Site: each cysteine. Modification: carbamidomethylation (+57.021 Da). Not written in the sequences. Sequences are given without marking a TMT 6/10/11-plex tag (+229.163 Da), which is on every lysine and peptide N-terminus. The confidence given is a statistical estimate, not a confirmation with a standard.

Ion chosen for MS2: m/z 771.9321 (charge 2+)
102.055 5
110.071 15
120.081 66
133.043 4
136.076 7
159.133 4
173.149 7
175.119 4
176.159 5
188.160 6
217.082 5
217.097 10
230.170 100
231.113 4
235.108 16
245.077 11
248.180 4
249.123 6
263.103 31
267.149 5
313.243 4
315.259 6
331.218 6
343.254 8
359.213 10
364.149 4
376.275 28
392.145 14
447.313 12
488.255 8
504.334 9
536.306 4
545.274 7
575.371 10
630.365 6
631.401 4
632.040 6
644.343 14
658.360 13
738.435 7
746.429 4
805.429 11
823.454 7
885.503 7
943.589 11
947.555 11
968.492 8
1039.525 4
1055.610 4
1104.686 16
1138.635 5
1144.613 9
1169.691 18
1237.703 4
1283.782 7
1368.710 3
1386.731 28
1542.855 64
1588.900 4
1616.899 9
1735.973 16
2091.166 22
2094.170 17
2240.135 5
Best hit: EEGLFYAQK [high, 99%]
Calculated mass: 1541.8495 Da; Precursor error: +0.1 ppm; Matched intensity: 48%; Bond coverage: 8 of 8; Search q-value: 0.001; Termini: one end was not made by the enzyme; Order not shown by the fragments: none
Explained peaks:
102.06 immonium E
120.08 immonium F
136.08 immonium Y
230.17 tag ion
331.22 a1
359.21 b1
376.28 y1
488.26 b2
504.33 y2
545.27 b3
575.37 y3
630.37 a4
658.36 b4
738.44 y4
805.43 b5
885.50 y5
968.49 b6
1039.53 b7
1055.61 y7
1542.86 parent

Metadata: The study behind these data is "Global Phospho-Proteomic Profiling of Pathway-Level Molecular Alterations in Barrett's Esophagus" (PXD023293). The sample analysed here came from Homo sapiens. Sample conditions: material: esophageal biopsy; multiplexed: Barrett's esophagus, paired adjacent normal and non-Barrett's control biopsies. Digestion: trypsin. Data were collected on Q Exactive HF-X. Fragment peaks have been charge-reduced to 1+ wherever their charge could be determined.